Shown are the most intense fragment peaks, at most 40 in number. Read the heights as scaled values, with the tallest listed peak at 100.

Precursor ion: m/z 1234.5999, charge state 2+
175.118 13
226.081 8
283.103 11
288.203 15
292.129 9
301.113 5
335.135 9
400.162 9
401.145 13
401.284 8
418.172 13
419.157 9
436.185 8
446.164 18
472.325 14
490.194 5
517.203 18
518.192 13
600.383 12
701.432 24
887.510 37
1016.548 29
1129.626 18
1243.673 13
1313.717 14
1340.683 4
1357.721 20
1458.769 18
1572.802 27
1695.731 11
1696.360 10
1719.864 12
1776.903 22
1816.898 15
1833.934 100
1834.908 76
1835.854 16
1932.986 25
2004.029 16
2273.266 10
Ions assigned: {"175.118": "y1", "226.081": "b2-H2O", "283.103": "b3-H2O", "288.203": "y2", "292.129": "GYA internal", "301.113": "b3", "335.135": "NGY internal", "401.284": "y3", "446.164": "b4-H2O", "472.325": "y4", "517.203": "b5-H2O", "518.192": "b5-NH3", "600.383": "y5", "701.432": "y6", "887.510": "y7", "1016.548": "y8", "1129.626": "y9", "1243.673": "y10", "1340.683": "y11-NH3", "1357.721": "y11", "1458.769": "y12", "1572.802": "y13", "1719.864": "y14", "1776.903": "y15", "1816.898": "y16-NH3", "1833.934": "y16", "1932.986": "y17", "2004.029": "y18"}
Peptide call: ENGYAVGGFNTNNLEWTQAILR with an M+1 precursor 0.99
Formula: C109H163N31O35
Monoisotopic mass: 2466.1928 Da
Explained intensity: 73%
Observed mass: 2467.185 Da (M+1 peak)
Order not shown by the fragments: E1-G3

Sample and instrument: Peptides were generated by digestion with trypsin. Instrument used: Q Exactive HF.